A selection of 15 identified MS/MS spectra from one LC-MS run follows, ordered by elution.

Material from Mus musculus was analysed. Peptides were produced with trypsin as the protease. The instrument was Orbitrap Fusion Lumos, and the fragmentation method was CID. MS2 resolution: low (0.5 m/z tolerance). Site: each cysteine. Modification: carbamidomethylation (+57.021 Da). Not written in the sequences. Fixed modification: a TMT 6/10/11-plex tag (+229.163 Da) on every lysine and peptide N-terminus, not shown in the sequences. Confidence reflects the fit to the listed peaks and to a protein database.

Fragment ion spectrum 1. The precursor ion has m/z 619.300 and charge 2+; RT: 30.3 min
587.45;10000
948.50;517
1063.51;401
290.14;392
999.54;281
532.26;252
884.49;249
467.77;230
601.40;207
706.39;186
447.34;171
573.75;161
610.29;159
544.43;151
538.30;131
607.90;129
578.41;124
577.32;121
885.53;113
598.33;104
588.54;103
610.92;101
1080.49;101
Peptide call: AM[Oxidation]EELEDR
Probability: 90%
Explained intensity: 13%
Cleavages seen: 4 of 7
Order not shown by the fragments: A1-E3, L5-E6
Peaks accounted for:
290.14 y2
532.26 y4
577.32 b3
706.39 b4
948.50 b6
1063.51 b7

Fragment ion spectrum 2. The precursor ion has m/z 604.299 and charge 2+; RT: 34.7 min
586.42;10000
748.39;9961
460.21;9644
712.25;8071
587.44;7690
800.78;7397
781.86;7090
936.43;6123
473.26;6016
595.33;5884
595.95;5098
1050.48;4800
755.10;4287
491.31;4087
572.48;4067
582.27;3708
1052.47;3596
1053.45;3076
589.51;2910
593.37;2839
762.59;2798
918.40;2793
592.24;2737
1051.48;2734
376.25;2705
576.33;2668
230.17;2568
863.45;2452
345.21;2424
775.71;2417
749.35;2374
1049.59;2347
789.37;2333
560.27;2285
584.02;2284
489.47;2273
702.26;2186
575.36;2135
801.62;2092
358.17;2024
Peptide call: DDNQSFPR
Probability: 98%
Explained intensity: 28%
Cleavages seen: 5 of 7
Order not shown by the fragments: N3-Q4, P7-R8
Peaks accounted for:
345.21 b1
460.21 b2
595.33 p-H2O++
702.26 b4
748.39 y6
749.35 y6 isotope
789.37 b5
863.45 y7
918.40 b6-H2O
936.43 b6

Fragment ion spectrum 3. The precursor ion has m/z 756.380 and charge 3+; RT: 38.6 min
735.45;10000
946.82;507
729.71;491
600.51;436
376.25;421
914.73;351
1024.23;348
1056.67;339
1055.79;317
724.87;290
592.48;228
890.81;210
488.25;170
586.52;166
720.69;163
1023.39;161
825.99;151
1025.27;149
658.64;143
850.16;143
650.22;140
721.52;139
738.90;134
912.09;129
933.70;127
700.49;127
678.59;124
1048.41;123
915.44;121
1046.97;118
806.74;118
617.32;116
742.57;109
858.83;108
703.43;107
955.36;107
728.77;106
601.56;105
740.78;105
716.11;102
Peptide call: EEQRPSNEVTM[Oxidation]ETDK
Probability: 90%
Explained intensity: 7%
Cleavages seen: 4 of 14
Order not shown by the fragments: E1-E2, Q3-E8, V9-E12, T13-D14
Peaks accounted for:
376.25 y1
592.48 y3
600.51 b8++
890.81 y13++

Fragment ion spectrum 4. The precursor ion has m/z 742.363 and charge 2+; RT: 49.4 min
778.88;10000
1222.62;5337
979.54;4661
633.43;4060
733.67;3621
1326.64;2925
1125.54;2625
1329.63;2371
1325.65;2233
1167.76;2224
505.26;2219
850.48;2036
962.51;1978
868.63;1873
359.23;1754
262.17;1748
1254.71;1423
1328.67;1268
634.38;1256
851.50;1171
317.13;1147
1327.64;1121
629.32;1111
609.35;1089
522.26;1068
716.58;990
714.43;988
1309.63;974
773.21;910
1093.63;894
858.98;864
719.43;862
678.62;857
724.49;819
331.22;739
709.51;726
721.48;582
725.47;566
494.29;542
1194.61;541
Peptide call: EYSQLENESR
Probability: 99%
Explained intensity: 47%
Cleavages seen: 8 of 9
Order not shown by the fragments: Q4-L5
Peaks accounted for:
262.17 y2
331.22 a1
359.23 b1
494.29 a2
505.26 y4
522.26 b2
609.35 b3
709.51 a4
719.43 b4-H2O
733.67 p-H2O++
850.48 b5
851.50 b5 isotope
962.51 y8
979.54 b6
1093.63 b7
1125.54 y9
1194.61 a8
1222.62 b8
1309.63 b9

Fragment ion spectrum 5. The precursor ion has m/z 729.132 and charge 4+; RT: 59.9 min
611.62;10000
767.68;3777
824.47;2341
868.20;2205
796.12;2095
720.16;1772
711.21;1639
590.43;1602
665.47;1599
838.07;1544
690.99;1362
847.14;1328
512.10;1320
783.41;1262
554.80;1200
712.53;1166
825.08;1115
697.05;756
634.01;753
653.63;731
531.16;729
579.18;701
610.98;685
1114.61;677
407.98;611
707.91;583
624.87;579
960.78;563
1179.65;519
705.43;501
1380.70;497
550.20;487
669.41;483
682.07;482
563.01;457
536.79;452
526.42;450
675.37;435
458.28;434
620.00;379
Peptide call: GGGGPGGGGPGGGGASGGPSQPPGGGGPGIRK
Probability: 90%
Explained intensity: 73%
Cleavages seen: 12 of 31
Order not shown by the fragments: G1-G4, P5-G7, P10-G12, P19-S20, P23-K32
Peaks accounted for:
458.28 b4
550.20 y16+++
554.80 b14++
563.01 y10++
579.18 y17+++
590.43 b15++
611.62 y11++
624.87 b16-H2O++
634.01 b16++
669.41 b7
675.37 y12++
682.07 b18-H2O++
690.99 b18++
711.21 y23+++
767.68 y14++
783.41 b9
796.12 y15++
824.47 y16++
838.07 b21-H2O++
847.14 b21++
868.20 y17++
960.78 y20++
1179.65 b15
1380.70 b18

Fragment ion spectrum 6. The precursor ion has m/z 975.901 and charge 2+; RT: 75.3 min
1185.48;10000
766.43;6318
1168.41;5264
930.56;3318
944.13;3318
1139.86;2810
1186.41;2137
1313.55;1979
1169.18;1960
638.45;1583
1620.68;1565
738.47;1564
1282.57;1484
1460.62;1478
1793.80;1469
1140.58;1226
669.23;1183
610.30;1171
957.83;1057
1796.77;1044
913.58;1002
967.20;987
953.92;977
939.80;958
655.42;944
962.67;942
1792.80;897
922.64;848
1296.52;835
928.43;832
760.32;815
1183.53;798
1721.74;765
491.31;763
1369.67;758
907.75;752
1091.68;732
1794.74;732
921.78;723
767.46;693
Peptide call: TCFQPCCVSSCCR
Probability: 99%
Explained intensity: 60%
Cleavages seen: 8 of 12
Order not shown by the fragments: P5-C6, S10-R13
Peaks accounted for:
491.31 b2
610.30 a3
638.45 b3
669.23 y5
738.47 a4
766.43 b4
767.46 b4 isotope
928.43 y7
967.20 p-H2O++
1168.41 y9-NH3
1183.53 b7
1185.48 y9
1186.41 y9 isotope
1282.57 b8
1296.52 y10-NH3
1313.55 y10
1369.67 b9
1460.62 y11
1620.68 y12

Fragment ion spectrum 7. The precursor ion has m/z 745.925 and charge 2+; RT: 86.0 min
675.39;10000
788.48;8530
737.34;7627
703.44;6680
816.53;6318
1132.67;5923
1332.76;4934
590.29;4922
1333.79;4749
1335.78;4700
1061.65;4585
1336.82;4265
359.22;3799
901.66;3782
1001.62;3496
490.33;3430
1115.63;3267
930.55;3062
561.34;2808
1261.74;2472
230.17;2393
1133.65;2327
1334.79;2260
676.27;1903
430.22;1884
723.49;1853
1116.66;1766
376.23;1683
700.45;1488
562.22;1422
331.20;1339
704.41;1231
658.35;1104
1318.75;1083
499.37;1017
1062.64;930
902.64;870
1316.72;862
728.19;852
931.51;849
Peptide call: EACIINANK
Probability: 99%
Explained intensity: 73%
Cleavages seen: 8 of 8
Order not shown by the fragments: none
Peaks accounted for:
331.20 a1
359.22 b1
376.23 y1
430.22 b2
490.33 y2
561.34 y3
590.29 b3
658.35 y4-NH3
675.39 y4
676.27 y4 isotope
703.44 b4
704.41 b4 isotope
737.34 p-H2O++
788.48 y5
816.53 b5
901.66 y6
902.64 y6 isotope
930.55 b6
931.51 b6 isotope
1001.62 b7
1061.65 y7
1062.64 y7 isotope
1115.63 b8
1116.66 b8 isotope
1132.67 y8
1133.65 y8 isotope

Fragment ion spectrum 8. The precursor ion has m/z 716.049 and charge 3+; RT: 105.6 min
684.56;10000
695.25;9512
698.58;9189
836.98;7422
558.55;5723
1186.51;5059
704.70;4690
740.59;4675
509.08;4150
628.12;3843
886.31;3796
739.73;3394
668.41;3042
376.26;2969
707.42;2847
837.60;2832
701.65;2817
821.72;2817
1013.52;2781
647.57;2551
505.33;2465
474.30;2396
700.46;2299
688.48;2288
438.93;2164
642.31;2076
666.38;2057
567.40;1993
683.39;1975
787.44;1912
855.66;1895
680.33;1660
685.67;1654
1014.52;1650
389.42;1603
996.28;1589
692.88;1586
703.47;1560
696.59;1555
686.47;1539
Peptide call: EAHPLVASVCNAYEK
Probability: 99%
Explained intensity: 33%
Cleavages seen: 9 of 14
Order not shown by the fragments: E1-L5, S8-V9
Peaks accounted for:
376.26 y1
389.42 b5++
438.93 b6++
474.30 b7++
505.33 y2
558.55 b9-H2O++
567.40 b3 or b9++
647.57 b10++
668.41 y3
704.70 b11++
739.73 b12++
821.72 b13++
886.31 b14++
1013.52 y6
1014.52 y6 isotope

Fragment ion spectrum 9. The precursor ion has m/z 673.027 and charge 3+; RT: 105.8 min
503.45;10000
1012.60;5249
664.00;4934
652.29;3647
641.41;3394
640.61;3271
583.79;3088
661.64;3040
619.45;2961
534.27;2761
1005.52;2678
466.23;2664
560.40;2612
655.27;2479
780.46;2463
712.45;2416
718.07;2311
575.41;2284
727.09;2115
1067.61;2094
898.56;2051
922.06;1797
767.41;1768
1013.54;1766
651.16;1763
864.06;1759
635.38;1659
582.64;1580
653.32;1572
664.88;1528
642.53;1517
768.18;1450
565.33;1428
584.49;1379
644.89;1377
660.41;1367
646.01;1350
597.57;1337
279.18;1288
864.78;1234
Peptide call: LQIQGENPGAQSVQYR
Probability: 99%
Explained intensity: 51%
Cleavages seen: 10 of 15
Order not shown by the fragments: L1-I3, G5-E6, P8-G9, Q14-Y15
Peaks accounted for:
466.23 y3
503.45 y9++
560.40 y10++
565.33 y4
583.79 b9++
584.49 b3
619.45 b10++
652.29 y5
712.45 b4
727.09 b12++
767.41 b13-H2O++
780.46 y6
898.56 b6
922.06 b15++
1005.52 y9
1012.60 b7
1013.54 b7 isotope

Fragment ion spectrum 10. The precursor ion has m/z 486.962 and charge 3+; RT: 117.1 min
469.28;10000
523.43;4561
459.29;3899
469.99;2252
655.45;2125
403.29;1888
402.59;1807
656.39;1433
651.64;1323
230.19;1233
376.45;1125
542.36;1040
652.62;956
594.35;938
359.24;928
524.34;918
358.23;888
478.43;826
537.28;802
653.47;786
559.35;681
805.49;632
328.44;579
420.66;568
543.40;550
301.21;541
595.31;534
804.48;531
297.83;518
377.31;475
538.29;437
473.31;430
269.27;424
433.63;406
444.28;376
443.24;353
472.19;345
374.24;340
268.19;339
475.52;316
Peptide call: LQALPIGPGAHR
Probability: 90%
Explained intensity: 24%
Cleavages seen: 4 of 11
Order not shown by the fragments: L1-A3, P5-I6, P8-R12
Peaks accounted for:
297.83 y6++
402.59 y8++
443.24 a2
459.29 y9++
537.28 y5
542.36 b3
594.35 y6
655.45 b4
804.48 y8

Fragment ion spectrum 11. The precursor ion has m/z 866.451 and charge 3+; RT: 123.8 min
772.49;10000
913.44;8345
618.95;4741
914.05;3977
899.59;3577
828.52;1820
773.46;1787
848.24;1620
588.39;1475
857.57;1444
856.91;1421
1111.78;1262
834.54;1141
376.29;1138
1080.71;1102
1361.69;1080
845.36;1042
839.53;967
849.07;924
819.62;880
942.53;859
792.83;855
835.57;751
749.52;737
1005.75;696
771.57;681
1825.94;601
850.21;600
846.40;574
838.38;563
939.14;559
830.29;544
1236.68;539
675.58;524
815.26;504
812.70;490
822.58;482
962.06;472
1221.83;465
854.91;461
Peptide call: RQSSTFGGADGGFSAGIPSPDK
Probability: 90%
Explained intensity: 67%
Cleavages seen: 9 of 21
Order not shown by the fragments: R1-D10, G11-F13, P20-D21
Peaks accounted for:
376.29 y1
588.39 y3
618.95 b10++
749.52 b13++
771.57 b5-H2O
772.49 y5
773.46 y5 isotope
792.83 b14++
819.62 b15-H2O++
822.58 y16-H2O++
828.52 b15++
848.24 b16-H2O++ or b16-NH3++
856.91 b16++
913.44 b17++
942.53 y7
962.06 b18++
1005.75 b19++
1111.78 b21++
1236.68 b10
1361.69 y12
1825.94 b17

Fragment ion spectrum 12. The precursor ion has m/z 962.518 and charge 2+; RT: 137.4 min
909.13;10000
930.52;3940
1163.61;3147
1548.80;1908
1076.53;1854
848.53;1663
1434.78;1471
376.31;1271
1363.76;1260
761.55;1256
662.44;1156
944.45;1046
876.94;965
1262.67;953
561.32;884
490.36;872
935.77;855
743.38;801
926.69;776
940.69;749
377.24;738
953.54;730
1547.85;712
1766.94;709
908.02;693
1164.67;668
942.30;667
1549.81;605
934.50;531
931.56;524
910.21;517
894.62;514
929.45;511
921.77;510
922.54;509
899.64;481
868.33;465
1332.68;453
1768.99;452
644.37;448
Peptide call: FIATVSPEEETDK
Probability: 99%
Explained intensity: 47%
Cleavages seen: 8 of 12
Order not shown by the fragments: P7-E10, T11-D12
Peaks accounted for:
376.31 y1
377.24 b1
490.36 b2
561.32 b3
644.37 b4-H2O
662.44 b4
743.38 b5-H2O
761.55 b5
848.53 b6
953.54 p-H2O++
1076.53 y7
1163.61 y8
1164.67 y8 isotope
1262.67 y9
1332.68 b10
1363.76 y10
1434.78 y11
1547.85 y12
1548.80 b12
1549.81 b12 isotope

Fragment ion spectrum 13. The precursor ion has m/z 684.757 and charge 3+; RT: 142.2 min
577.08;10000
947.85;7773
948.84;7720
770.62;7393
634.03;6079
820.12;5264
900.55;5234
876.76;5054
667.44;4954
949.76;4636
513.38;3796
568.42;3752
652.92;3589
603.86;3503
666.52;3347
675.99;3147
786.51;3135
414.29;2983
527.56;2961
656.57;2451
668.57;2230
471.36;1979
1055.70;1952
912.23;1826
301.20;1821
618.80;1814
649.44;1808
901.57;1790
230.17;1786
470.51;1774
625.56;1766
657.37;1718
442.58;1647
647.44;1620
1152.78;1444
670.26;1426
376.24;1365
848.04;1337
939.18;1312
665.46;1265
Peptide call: ALVGSENPPLTVIRK
Probability: 99%
Explained intensity: 44%
Cleavages seen: 7 of 14
Order not shown by the fragments: G4-E6, P9-R14
Peaks accounted for:
301.20 b1
376.24 y1
414.29 b2
513.38 b3
577.08 y8++
634.03 y9++
770.62 y12++
786.51 b6
820.12 y13++
876.76 y14++
900.55 b7
901.57 b7 isotope
1055.70 y7
1152.78 y8

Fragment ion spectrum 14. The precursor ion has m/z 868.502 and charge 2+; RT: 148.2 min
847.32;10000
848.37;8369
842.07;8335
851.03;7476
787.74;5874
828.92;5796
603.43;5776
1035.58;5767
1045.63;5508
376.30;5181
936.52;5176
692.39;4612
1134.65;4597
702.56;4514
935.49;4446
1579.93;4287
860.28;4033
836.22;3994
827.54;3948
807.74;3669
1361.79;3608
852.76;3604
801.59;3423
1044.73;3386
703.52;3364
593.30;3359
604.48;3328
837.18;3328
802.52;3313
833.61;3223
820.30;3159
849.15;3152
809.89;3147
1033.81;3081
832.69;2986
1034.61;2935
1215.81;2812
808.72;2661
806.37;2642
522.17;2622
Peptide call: EYAVNEVVGGIK
Probability: 99%
Explained intensity: 25%
Cleavages seen: 8 of 11
Order not shown by the fragments: E1-Y2, G9-I11
Peaks accounted for:
376.30 y1
522.17 b2
593.30 b3
603.43 y4
692.39 b4
702.56 y5
801.59 y6
806.37 b5
935.49 b6
1034.61 b7
1044.73 y8

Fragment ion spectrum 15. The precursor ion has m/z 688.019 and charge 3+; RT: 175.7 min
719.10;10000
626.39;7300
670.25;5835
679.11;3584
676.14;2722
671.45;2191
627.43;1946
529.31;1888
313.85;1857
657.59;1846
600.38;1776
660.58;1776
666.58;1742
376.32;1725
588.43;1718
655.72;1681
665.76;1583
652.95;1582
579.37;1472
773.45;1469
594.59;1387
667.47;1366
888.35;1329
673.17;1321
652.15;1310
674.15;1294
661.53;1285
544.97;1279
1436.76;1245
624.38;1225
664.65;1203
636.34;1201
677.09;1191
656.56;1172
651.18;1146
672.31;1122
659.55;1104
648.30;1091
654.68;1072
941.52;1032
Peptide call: LGVTPEDFSNFPPEQR
Probability: 90%
Explained intensity: 43%
Cleavages seen: 7 of 15
Order not shown by the fragments: L1-T4, P5-D7, P13-R16
Peaks accounted for:
313.85 y5++
529.31 y4
544.97 b8++
579.37 b9-H2O++
588.43 b9++
600.38 b4
626.39 y5
627.43 y5 isotope
636.34 b10-H2O++
719.10 b11++
773.45 y6
941.52 b7
1436.76 b11